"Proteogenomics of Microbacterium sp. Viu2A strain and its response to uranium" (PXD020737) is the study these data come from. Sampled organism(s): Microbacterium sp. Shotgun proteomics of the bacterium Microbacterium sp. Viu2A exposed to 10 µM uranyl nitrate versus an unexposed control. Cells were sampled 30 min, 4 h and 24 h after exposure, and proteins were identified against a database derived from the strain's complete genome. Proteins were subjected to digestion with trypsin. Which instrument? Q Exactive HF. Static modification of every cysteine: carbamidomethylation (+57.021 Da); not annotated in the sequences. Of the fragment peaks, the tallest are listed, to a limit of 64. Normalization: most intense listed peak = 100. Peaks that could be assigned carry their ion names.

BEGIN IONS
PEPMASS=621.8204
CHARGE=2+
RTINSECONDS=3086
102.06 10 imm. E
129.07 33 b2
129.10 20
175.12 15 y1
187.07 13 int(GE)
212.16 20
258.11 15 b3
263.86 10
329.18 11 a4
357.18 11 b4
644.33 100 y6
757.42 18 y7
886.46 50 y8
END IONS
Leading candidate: AGEVELPVGSER, confident, 99%
Mods: none
Monoisotopic mass: 1241.6252 Da
Precursor error: +0.9 ppm
Intensity explained: 85%
Cleavages seen: 6 of 11
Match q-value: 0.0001
Observed mass: 1241.626 Da
Order taken from the database: A1-G2, P7-E11